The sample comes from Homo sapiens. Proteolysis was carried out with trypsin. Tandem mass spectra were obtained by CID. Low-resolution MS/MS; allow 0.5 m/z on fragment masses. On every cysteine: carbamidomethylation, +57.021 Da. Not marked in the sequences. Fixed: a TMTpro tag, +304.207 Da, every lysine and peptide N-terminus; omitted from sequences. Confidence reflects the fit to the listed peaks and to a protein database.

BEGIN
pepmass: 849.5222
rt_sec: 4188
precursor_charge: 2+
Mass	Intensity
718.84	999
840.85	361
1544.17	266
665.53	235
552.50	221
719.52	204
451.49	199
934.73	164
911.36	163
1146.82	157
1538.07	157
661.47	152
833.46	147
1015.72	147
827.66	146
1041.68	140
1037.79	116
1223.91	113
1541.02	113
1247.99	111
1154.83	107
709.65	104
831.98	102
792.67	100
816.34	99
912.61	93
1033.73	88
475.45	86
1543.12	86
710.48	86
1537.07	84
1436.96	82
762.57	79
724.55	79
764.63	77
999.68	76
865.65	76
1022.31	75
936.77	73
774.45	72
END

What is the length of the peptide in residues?
It has 11 residues.

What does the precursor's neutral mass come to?
1697.030 Da; that is (m/z − 1.00728) times 2.

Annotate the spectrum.
y1 = 451.49 | b2 = 475.45 | y2 = 552.50 | b4 = 661.47 | y3 = 665.53 | b5 = 762.57 | y4 = 764.63 | b6 = 833.46 | prec-H2O++ = 840.85 | y5 = 865.65 | b7 = 934.73 | y6 = 936.77 | b8-H2O = 1015.72 | b8 = 1033.73 | y7 = 1037.79 | b9 = 1146.82 | y9 = 1223.91 | b10 = 1247.99

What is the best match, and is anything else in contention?
GLGETATVLTK, 0.99

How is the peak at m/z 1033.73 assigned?
For m/z 1033.73, the assignment is b8: the first 8 residues (GLGETATV), charge 1+.

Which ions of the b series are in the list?
b2, b4, b5, b6, b7, b8, b9 and b10.

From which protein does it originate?
DDB1- and CUL4-associated factor 1 (DCAF1, Q9Y4B6), residues 862 to 872.

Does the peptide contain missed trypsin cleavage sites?
No, none.